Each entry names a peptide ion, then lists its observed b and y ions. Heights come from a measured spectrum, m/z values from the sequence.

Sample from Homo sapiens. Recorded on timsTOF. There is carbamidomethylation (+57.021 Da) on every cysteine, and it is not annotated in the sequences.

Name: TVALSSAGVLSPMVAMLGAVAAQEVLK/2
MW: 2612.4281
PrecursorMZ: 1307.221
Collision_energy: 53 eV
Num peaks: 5
687.367 40 b8
758.441 40 y7
786.436 100 b9
985.568 23 y10
1098.652 37 y11

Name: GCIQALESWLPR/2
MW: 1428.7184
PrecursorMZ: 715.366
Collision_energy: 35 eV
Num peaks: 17
272.172 80 y2
331.143 70 b3
385.256 100 y3
459.202 20 b4
530.239 72 b5
571.335 39 y4
643.323 58 b6
658.367 42 y5
772.366 41 b7
787.410 64 y6
859.398 20 b8
900.494 69 y7
971.531 72 y8
1045.477 50 b9
1099.589 51 y9
1158.561 37 b10
1212.674 39 y10

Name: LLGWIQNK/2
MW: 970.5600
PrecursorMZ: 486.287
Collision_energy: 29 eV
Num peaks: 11
227.175 3 b2
261.156 7 y2
284.197 4 b3
389.214 13 y3
470.276 3 b4
502.298 23 y4
583.360 1 b5
688.378 15 y5
711.419 1 b6
745.399 100 y6
858.483 14 y7

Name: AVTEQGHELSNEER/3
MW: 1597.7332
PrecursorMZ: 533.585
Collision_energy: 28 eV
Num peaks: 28
272.160 5 b3
304.162 9 y2
362.175 3 b7 2+
401.203 3 b4
426.696 3 b8 2+
433.204 5 y3
438.707 4 y7 2+
483.238 5 b9 2+
507.236 6 y8 2+
526.754 4 b10 2+
535.747 7 y9 2+
547.247 4 y4
586.283 1 b6
599.776 26 y10 2+
634.279 9 y5
664.297 10 y11 2+
714.821 100 y12 2+
747.363 10 y6
764.355 5 y13 2+
852.385 3 b8
876.406 5 y7
965.469 2 b9
1013.465 6 y8
1052.501 1 b10
1070.486 3 y9
1166.544 1 b11
1198.545 2 y10
1327.587 1 y11

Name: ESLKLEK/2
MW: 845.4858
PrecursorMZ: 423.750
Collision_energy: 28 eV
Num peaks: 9
276.155 34 y2
330.166 18 b3
389.239 100 y3
458.261 17 b4
517.334 55 y4
571.345 31 b5
630.419 76 y5
700.388 45 b6
717.451 45 y6

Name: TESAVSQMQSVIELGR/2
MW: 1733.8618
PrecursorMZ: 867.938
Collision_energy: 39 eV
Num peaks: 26
231.098 49 b2
232.140 56 y2
318.130 54 b3
345.224 68 y3
389.167 55 b4
474.267 84 y4
488.235 71 b5
575.267 29 b6
587.351 65 y5
686.420 25 y6
703.326 41 b7
773.452 68 y7
834.366 35 b8
901.510 48 y8
962.425 19 b9
1032.551 82 y9
1049.457 19 b10
1148.525 9 b11
1160.609 49 y10
1247.641 100 y11
1261.609 23 b12
1346.710 51 y12
1390.652 17 b13
1417.747 13 y13
1503.736 23 b14
1504.779 28 y14

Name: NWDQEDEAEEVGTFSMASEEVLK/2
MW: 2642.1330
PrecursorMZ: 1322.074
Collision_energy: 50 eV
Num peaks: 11
544.215 100 b4
704.383 75 y6
775.420 70 y7
788.285 53 b6
906.460 55 y8
988.364 96 b8
993.492 34 y9
1246.449 74 b10
1298.630 36 y12
1345.518 72 b11
1397.698 54 y13